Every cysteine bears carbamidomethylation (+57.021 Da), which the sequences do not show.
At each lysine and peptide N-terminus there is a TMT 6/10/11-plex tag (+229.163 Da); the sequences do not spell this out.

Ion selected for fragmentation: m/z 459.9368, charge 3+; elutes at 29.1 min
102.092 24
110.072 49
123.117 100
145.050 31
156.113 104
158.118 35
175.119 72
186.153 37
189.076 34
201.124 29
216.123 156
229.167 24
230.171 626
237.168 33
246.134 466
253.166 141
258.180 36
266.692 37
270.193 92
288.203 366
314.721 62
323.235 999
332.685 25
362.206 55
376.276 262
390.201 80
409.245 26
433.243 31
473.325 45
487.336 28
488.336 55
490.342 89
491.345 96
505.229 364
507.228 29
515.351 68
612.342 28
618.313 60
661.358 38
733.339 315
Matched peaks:
m/z 323.24: y(3)^2
m/z 230.17: cleaved tag
m/z 505.23: b(2)
m/z 733.34: b(4)
m/z 376.28: y(1)
m/z 270.19: int(IR)
m/z 390.20: b(1)
m/z 515.35: y(2)-NH3
m/z 314.72: y(3)-NH3^2
m/z 618.31: b(3)
m/z 362.21: a(1)
m/z 266.69: y(2)^2
m/z 258.18: y(2)-NH3^2
Assignment: CDIDIRK (99%)
Modified residues: only the fixed ones
Error: +2.5 ppm
Intensity explained: 58%
Backbone bonds with an ion: 6 of 6
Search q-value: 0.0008
Precursor neutral mass: 1376.789 Da

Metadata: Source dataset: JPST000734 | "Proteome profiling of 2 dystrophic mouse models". Origin (species): Mus musculus. Enzyme used for proteolysis: trypsin. The spectra come from Q Exactive, and fragmentation was by HCD.